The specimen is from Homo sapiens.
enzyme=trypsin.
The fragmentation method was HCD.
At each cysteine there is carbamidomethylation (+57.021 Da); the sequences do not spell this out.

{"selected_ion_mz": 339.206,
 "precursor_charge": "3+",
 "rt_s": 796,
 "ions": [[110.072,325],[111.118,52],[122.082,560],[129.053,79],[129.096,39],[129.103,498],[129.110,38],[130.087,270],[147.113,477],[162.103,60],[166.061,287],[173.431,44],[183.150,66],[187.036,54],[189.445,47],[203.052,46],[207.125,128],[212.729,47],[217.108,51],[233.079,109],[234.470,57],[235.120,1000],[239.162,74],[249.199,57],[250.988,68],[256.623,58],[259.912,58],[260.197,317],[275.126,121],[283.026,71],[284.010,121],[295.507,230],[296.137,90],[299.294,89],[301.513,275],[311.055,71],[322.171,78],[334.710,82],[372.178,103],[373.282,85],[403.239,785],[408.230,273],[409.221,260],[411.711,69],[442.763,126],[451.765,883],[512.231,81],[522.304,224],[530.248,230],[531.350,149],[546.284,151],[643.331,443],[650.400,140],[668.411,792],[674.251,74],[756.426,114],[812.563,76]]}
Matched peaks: 147.113 y_1 +K | 260.197 y_2 +L | 373.282 y_3 +I | 531.350 y_5 +SA | 668.411 y_6 +H | 334.710 y_6++ | 403.239 y_7++ +H | 451.765 y_8++ +P | 301.513 y_8+++ | 643.331 b_6 | 322.171 b_6++ | 129.103 y_1-H2O | 130.087 y_1-NH3 | 650.400 y_6-H2O | 442.763 y_8-H2O++ | 183.150 a_2 | 207.125 internal-PH-CO | 235.120 internal-PH | 275.126 internal-HH | 296.137 internal-HSA | 372.178 internal-PHH | 409.221 internal-HSAI | 530.248 internal-PHHSA | 110.072 imm. H
Leading candidate: LPHHSAILK
Probability: 99%
Elemental formula: C47H78N14O11
Calculated monoisotopic mass: 1014.5974 Da
Cleavages seen: 7 of 8
Protein: Protein Wnt-10b (WNT10B, O00744)
Location: 103-111
Protein's organism: Homo sapiens
Neutral mass: 1014.596 Da
Order not fixed by the main ion series: S5-A6